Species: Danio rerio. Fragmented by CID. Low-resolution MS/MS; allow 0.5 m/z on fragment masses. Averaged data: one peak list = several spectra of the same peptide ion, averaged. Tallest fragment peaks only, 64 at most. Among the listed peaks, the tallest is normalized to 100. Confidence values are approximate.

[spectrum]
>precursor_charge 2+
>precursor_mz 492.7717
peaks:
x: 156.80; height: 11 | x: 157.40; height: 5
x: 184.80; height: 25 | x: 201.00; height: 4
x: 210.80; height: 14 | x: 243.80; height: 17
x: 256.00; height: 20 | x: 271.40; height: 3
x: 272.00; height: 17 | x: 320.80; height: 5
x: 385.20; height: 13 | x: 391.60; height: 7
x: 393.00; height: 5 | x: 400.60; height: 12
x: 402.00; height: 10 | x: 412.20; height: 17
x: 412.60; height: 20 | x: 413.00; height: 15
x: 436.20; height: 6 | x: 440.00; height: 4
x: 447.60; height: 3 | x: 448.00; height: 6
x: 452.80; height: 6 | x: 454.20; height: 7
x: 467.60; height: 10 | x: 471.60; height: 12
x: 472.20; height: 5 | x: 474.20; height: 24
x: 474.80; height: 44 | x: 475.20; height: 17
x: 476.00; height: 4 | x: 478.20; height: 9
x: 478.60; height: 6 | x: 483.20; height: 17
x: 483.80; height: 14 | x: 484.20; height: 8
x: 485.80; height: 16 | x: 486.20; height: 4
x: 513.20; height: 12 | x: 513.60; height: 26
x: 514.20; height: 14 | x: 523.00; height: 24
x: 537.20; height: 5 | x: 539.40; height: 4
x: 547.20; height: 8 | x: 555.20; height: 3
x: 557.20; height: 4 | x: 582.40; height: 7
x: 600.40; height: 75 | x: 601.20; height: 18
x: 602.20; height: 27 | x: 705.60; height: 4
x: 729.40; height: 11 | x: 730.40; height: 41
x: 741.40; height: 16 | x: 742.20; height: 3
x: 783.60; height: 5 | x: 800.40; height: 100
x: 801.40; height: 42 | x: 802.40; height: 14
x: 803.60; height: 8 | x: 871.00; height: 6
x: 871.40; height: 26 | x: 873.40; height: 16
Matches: {"IAAESTPAPK": 0.99}
Molecular formula: C43H73N11O15
Bond coverage: 7 of 9
Peak labels:
256.00	b(3)
385.20	b(4)
400.60	y(8)^2+
412.20	y(4)
436.20	y(9)^2+
454.20	b(5)-H2O
472.20	b(5)
483.80	precursor-H2O^2+
513.20	y(5)
555.20	b(6)-H2O
582.40	y(6)-H2O
600.40	y(6)
729.40	y(7)
741.40	b(8)
800.40	y(8)
801.40	y(8) iso1
871.40	y(9)